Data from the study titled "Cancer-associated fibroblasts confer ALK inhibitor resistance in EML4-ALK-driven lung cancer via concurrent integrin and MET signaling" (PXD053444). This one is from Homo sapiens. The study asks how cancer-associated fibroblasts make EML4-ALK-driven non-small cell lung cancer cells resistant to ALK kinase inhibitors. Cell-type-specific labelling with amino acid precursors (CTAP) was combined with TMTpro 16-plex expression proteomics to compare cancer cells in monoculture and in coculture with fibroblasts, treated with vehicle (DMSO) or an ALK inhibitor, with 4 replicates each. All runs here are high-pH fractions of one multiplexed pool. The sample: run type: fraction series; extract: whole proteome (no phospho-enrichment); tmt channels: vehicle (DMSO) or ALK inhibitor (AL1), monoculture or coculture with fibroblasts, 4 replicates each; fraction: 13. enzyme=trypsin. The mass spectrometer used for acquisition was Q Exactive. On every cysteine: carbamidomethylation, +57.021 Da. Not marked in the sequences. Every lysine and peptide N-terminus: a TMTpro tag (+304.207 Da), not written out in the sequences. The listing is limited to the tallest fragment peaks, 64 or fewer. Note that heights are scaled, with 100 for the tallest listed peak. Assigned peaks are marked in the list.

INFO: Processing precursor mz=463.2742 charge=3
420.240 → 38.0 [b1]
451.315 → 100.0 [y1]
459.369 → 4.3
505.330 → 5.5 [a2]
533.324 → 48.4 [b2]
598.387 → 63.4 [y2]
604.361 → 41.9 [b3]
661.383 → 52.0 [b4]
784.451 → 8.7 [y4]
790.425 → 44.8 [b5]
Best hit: DIAGEFK (high, 99%)
Modifications: only the fixed ones | Formula: C51[13C]14H104N10[15N]4O18 | Explained intensity: 99% | Protein match: Atlastin-3 (ATL3, Q6DD88) | Position in protein: 284-290 | Organism: Homo sapiens | Neutral mass: 1386.801 Da